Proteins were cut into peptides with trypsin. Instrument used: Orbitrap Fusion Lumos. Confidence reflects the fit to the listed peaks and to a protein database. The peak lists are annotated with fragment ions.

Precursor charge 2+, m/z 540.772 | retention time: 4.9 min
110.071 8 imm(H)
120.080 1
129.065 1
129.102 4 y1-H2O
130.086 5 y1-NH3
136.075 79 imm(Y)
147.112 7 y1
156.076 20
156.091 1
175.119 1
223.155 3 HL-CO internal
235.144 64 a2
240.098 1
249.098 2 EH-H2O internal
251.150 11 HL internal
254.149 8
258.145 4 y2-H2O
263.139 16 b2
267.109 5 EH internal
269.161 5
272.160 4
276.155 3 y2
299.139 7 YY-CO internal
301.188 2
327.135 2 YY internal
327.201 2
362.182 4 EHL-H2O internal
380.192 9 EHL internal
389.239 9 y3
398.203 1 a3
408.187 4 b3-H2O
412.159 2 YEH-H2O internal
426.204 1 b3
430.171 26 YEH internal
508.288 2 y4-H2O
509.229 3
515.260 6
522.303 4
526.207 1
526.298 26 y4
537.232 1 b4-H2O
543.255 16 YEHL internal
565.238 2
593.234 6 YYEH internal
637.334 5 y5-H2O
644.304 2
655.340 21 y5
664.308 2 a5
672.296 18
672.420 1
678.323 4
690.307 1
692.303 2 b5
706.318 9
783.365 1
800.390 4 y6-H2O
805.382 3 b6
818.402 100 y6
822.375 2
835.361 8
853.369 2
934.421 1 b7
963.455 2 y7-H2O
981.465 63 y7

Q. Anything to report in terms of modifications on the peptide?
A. No, none to report.

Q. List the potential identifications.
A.
#1 VYYEHLEK 0.99

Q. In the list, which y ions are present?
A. y1, y2, y3, y4, y5, y6 and y7.